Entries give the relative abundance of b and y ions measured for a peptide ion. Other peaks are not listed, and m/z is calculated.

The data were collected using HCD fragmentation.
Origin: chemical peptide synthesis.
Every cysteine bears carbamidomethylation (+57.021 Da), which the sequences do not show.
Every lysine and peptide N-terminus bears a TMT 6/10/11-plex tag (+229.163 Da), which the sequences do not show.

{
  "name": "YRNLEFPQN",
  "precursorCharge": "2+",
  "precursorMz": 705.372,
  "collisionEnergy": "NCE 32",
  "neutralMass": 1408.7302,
  "mz_values": [133.061,261.119,358.172,388.734,393.234,453.256,505.241,526.790,575.316,639.346,663.378,776.462,905.504,1017.511,1052.573,1277.684],
  "intensity_values": [4.0,8.0,94.0,4.0,3.0,39.0,24.0,59.0,57.0,100.0,4.0,5.0,49.0,3.0,53.0,3.0],
  "assignment": ["y(1)","y(2)","y(3)","b(4)++","b(1)","b(5)++","y(4)","b(6)++","b(7)++","b(8)++","b(3)","b(4)","b(5)","y(8)","b(6)","b(8)"]
}

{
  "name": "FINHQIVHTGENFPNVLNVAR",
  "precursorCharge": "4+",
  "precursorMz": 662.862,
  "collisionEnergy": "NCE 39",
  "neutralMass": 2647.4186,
  "mz_values": [175.119,246.156,345.224,371.216,377.239,406.903,435.245,440.586,441.761,459.267,459.593,490.323,491.787,502.607,515.296,540.621,541.321,572.352,589.644,604.366,609.851,660.375,671.420,688.885,741.424,753.407,784.402,785.463,810.428,869.483,882.516,883.962,982.567,989.510,1029.584,1081.636,1143.627,1218.694],
  "intensity_values": [28.0,12.0,13.0,21.0,13.0,6.0,76.0,2.0,24.0,65.0,5.0,15.0,38.0,14.0,2.0,29.0,29.0,100.0,4.0,48.0,25.0,14.0,42.0,10.0,23.0,25.0,2.0,58.0,67.0,24.0,96.0,22.0,21.0,3.0,3.0,26.0,2.0,3.0],
  "assignment": ["y(1)","y(2)","y(3)","b(4)++","b(1)","b(8)+++","b(5)++","b(9)+++","y(8)++","y(4)","b(10)+++","b(2)","b(6)++","b(11)+++","y(9)++","b(12)+++","b(7)++","y(5)","b(13)+++","b(3)","b(8)++","b(9)++","y(6)","b(10)++","b(4)","b(11)++","y(14)++","y(7)","b(12)++","b(5)","y(8)","b(13)++","b(6)","b(15)++","y(9)","b(7)","y(10)","b(8)"]
}

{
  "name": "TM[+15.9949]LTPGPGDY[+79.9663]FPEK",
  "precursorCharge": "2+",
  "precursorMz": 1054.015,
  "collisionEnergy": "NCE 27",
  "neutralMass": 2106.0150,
  "mz_values": [331.218,376.276,478.253,591.337,602.371,692.385,708.326,749.440,758.850,846.459,992.469,1107.496,1115.560,1164.518,1261.570,1318.592,1415.645,1505.658,1516.692,1629.776,1731.754],
  "intensity_values": [8.0,34.0,10.0,20.0,33.0,100.0,8.0,6.0,2.0,11.0,30.0,3.0,18.0,3.0,9.0,10.0,68.0,8.0,4.0,2.0,7.0],
  "assignment": ["b(1)","y(1)","b(2)","b(3)","y(3)","b(4)","y(10)++","y(4)","y(11)++","b(6)","y(5)","y(6)","b(9)","y(7)","y(8)","y(9)","y(10)","b(11)","y(11)","y(12)","b(13)"]
}

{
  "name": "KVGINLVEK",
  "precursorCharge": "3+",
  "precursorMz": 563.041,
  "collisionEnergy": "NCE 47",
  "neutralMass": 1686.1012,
  "mz_values": [294.218,343.752,372.263,376.276,428.805,485.826,505.318,542.368,587.428,591.902,604.387,686.497,717.471,743.518,831.514,856.602,944.598,970.645,1001.619,1083.729,1100.688],
  "intensity_values": [38.0,22.0,78.0,53.0,28.0,100.0,48.0,13.0,19.0,2.0,23.0,6.0,8.0,11.0,6.0,3.0,1.0,11.0,3.0,3.0,2.0],
  "assignment": ["b(1)++","b(2)++","b(3)++","y(1)","b(4)++","b(5)++","y(2)","b(6)++","b(1)","b(7)++","y(3)","b(2)","y(4)","b(3)","y(5)","b(4)","y(6)","b(5)","y(7)","b(6)","y(8)"]
}

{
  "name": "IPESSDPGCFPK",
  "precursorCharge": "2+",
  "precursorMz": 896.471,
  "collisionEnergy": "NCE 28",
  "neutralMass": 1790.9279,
  "mz_values": [343.254,376.276,440.307,467.755,473.328,569.350,620.397,656.382,725.348,743.414,780.428,837.449,858.441,934.502,1049.529,1136.561,1172.546,1223.593,1319.614,1449.688],
  "intensity_values": [93.0,4.0,1.0,2.0,43.0,8.0,9.0,3.0,29.0,2.0,3.0,2.0,68.0,100.0,2.0,2.0,4.0,4.0,5.0,30.0],
  "assignment": ["b(1)","y(1)","b(2)","y(6)++","y(2)","b(3)","y(3)","b(4)","y(11)++","b(5)","y(4)","y(5)","b(6)","y(6)","y(7)","y(8)","b(9)","y(9)","b(10)","y(11)"]
}

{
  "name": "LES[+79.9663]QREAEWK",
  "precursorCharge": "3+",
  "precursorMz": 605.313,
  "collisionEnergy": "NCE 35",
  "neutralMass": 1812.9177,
  "mz_values": [343.254,376.276,462.231,472.297,524.293,526.752,562.355,588.322,691.398,762.435,891.477],
  "intensity_values": [19.0,66.0,9.0,21.0,17.0,5.0,63.0,100.0,23.0,29.0,22.0],
  "assignment": ["b(1)","y(1)","b(5)++","b(2)","y(6)++","b(6)++","y(2)","y(7)++","y(3)","y(4)","y(5)"]
}

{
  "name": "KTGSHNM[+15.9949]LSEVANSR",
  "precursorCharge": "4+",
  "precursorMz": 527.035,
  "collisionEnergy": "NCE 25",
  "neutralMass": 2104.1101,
  "mz_values": [175.119,273.653,361.882,376.194,410.894,416.768,447.231,448.588,477.599,485.298,520.613,542.319,546.299,553.636,568.772,577.315,615.837,672.379,675.342,715.895,762.374,780.416,875.458,1022.494],
  "intensity_values": [3.0,3.0,34.0,5.0,100.0,2.0,24.0,42.0,22.0,29.0,40.0,9.0,23.0,9.0,5.0,3.0,10.0,5.0,28.0,3.0,59.0,7.0,20.0,3.0],
  "assignment": ["y(1)","y(5)++","b(6)+++","y(3)","b(7)+++","b(4)++","y(4)","b(8)+++","b(9)+++","b(5)++","b(10)+++","b(6)++","y(5)","b(11)+++","y(10)++","b(12)+++","b(7)++","b(8)++","y(6)","b(9)++","y(7)","b(10)++","y(8)","y(9)"]
}

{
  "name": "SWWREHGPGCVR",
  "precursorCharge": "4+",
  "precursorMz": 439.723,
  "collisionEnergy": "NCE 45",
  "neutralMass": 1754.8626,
  "mz_values": [175.119,246.123,274.187,294.650,317.202,371.193,391.690,423.235,434.218,456.211,487.756,491.239,503.282,556.285,584.796,588.292,627.301,645.314,689.361,782.373,791.383,911.415],
  "intensity_values": [61.0,3.0,15.0,12.0,39.0,3.0,1.0,44.0,17.0,3.0,10.0,100.0,30.0,7.0,4.0,24.0,2.0,12.0,17.0,3.0,3.0,2.0],
  "assignment": ["y(1)","y(4)++","y(2)","y(5)++","b(1)","b(6)+++","y(7)++","b(4)++","y(3)","y(8)++","b(5)++","y(4)","b(2)","b(6)++","b(7)++","y(5)","y(10)++","y(6)","b(3)","y(7)","b(11)++","y(8)"]
}

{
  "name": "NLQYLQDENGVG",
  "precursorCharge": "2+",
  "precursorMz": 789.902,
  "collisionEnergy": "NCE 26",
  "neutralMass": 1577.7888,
  "mz_values": [457.297,585.356,748.419,861.503,989.562,1104.589,1233.631,1347.674,1404.696],
  "intensity_values": [8.3,47.2,61.1,100.0,94.4,33.3,36.1,13.9,33.3],
  "assignment": ["b(2)","b(3)","b(4)","b(5)","b(6)","b(7)","b(8)","b(9)","b(10)"]
}